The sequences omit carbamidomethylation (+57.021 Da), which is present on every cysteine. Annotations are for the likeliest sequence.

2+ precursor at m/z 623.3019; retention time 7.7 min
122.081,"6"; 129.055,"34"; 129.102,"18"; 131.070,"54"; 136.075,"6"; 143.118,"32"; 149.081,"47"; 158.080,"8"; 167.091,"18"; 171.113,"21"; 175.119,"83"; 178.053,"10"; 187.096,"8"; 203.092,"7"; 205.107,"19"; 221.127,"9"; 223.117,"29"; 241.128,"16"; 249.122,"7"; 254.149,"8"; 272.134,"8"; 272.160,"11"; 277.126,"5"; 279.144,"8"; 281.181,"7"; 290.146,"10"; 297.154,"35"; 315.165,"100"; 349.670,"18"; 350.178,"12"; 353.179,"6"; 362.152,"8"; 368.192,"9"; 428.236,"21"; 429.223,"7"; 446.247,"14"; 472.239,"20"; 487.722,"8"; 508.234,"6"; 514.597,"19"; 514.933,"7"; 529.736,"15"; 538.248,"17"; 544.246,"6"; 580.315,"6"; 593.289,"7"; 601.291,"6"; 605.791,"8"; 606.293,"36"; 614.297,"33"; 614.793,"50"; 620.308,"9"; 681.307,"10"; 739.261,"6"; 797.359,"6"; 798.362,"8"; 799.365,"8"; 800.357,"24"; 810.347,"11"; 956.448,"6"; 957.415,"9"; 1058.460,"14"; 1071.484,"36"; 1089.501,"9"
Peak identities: 143.118 = a2, 171.113 = b2, 175.119 = y1, 221.127 = int TF-28, 249.122 = int TF, 254.149 = b3-18, 272.134 = y2-18, 272.160 = b3, 290.146 = y2, 349.670 = y5^2+, 428.236 = y3-18, 429.223 = y3-17, 446.247 = y3, 487.722 = y7^2+, 529.736 = y8-17^2+, 538.248 = y8^2+, 544.246 = y4-17, 614.297 = prec-18^2+, 614.793 = prec-17^2+, 681.307 = y5-17, 800.357 = b7, 810.347 = y6-17, 956.448 = b8, 957.415 = y7-17, 1058.460 = y8-17, 1071.484 = b9
What it could be:
1. AVTFEHDRDR (99%)
Elemental formula: C52H80N18O18 | Matched intensity: 43% | Backbone bonds with an ion: 6 of 9 | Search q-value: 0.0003 | Protein: Nephrocystin-3 (Nphp3, Q7TNH6) | Organism: Mus musculus | Precursor neutral mass: 1244.589 Da | Order not fixed by the main ion series: A1-V2, F4-E5, H6-D7

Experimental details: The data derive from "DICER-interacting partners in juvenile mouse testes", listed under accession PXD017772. The specimen is from Mus musculus. Experimental condition: material: testis lysate; time: 17-18 days postpartum; treatment: anti-DICER immunoprecipitation; extract: immunoprecipitate, on-bead trypsin digest. Peptides were produced with trypsin as the protease. Instrument used: Q Exactive HF-X. Fragmentation used: HCD.